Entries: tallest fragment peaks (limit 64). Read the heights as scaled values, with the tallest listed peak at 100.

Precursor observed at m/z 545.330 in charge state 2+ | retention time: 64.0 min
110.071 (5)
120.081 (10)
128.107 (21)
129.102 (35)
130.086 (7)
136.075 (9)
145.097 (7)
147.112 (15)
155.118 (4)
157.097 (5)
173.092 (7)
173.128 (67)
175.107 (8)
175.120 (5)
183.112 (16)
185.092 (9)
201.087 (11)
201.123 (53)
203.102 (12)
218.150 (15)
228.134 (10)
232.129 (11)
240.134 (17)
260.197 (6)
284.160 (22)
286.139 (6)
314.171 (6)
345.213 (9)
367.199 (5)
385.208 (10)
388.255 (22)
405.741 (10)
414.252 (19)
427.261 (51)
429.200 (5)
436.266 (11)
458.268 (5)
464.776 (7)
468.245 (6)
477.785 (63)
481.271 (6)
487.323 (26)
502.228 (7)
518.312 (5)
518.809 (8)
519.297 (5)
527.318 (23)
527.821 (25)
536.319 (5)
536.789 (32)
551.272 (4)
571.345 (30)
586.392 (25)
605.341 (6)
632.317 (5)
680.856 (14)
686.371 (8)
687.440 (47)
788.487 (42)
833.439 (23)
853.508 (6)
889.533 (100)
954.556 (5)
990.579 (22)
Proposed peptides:
1) VTTTTVVGIAK, probability 99%
Modified residues: none
Formula: C48H88N12O16
Theoretical neutral mass: 1088.6441 Da
Bonds covered: 9 of 10
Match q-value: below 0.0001
Protein: ABC transporter, solute-binding protein (CLOSTASPAR_01591, C0CX70)
Precursor neutral mass: 1088.645 Da
Residues whose order the peaks leave open: G8-I9
Peak labels:
110.071 (5) ?
120.081 (10) ?
128.107 (21) ?
129.102 (35) y1-H2O
130.086 (7) y1-NH3
136.075 (9) ?
145.097 (7) ?
147.112 (15) y1
155.118 (4) ?
157.097 (5) internal VG
173.092 (7) ?
173.128 (67) a2
175.107 (8) internal TT-CO
175.120 (5) ?
183.112 (16) b2-H2O
185.092 (9) internal TT-H2O
201.087 (11) ?
201.123 (53) b2
203.102 (12) internal TT
218.150 (15) y2
228.134 (10) ?
232.129 (11) ?
240.134 (17) ?
260.197 (6) ?
284.160 (22) b3-H2O
286.139 (6) ?
314.171 (6) ?
345.213 (9) ?
367.199 (5) ?
385.208 (10) b4-H2O
388.255 (22) y4
405.741 (10) ?
414.252 (19) ?
427.261 (51) ?
429.200 (5) ?
436.266 (11) y9-H2O 2+
458.268 (5) ?
464.776 (7) ?
468.245 (6) ?
477.785 (63) ?
481.271 (6) ?
487.323 (26) y5
502.228 (7) ?
518.312 (5) ?
518.809 (8) ?
519.297 (5) ?
527.318 (23) ?
527.821 (25) ?
536.319 (5) parent-H2O 2+
536.789 (32) ?
551.272 (4) ?
571.345 (30) ?
586.392 (25) y6
605.341 (6) ?
632.317 (5) ?
680.856 (14) ?
686.371 (8) ?
687.440 (47) y7
788.487 (42) y8
833.439 (23) ?
853.508 (6) ?
889.533 (100) y9
954.556 (5) ?
990.579 (22) y10

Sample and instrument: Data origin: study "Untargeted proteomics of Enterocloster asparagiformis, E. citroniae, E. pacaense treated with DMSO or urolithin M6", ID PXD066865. Sample details: material: cell lysate; treatment: vehicle (DMSO); time: 4 h. Digested with trypsin. Data acquired on Orbitrap Fusion.